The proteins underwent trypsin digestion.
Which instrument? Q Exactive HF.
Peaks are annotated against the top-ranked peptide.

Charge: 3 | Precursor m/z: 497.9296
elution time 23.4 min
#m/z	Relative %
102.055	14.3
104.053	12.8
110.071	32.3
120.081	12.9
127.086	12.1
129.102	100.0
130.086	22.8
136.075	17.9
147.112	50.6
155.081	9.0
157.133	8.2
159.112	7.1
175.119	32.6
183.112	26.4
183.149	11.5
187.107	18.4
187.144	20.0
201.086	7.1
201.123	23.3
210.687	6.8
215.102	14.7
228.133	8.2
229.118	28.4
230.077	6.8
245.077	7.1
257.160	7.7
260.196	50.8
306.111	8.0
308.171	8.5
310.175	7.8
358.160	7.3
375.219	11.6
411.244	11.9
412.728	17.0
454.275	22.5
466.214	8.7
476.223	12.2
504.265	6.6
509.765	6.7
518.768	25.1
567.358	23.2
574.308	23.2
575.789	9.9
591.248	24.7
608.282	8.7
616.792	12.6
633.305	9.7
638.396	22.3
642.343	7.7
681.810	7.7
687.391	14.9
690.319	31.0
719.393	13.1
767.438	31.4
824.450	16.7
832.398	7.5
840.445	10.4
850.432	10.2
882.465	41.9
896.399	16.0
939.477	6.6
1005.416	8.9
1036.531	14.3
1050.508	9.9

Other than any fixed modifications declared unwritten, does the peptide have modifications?
None.

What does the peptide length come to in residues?
13 residues in total.

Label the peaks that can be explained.
- imm. E, 102.055
- imm. M, 104.053
- y1-H2O, 129.102
- y1-NH3, 130.086
- y1, 147.112
- y2, 260.196
- y5-NH3++, 308.171
- internal EDI, 358.160
- y3, 375.219
- y4, 504.265
- b11-NH3++, 608.282
- b11++, 616.792
- b6, 642.343
- y6, 719.393
- y7, 850.432
- y9, 1050.508

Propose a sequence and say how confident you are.
1. KVDVAEMSKEDIK: secure, 99%

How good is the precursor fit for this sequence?
Calculated m/z: 497.9290; error: +1.3 ppm.

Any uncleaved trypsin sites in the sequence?
2, on the C-terminal side of K1 and K9.

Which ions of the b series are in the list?
b6 and b11.

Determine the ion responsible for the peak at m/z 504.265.
The ion y4 accounts for m/z 504.265: the last 4 residues (EDIK), charge 1+.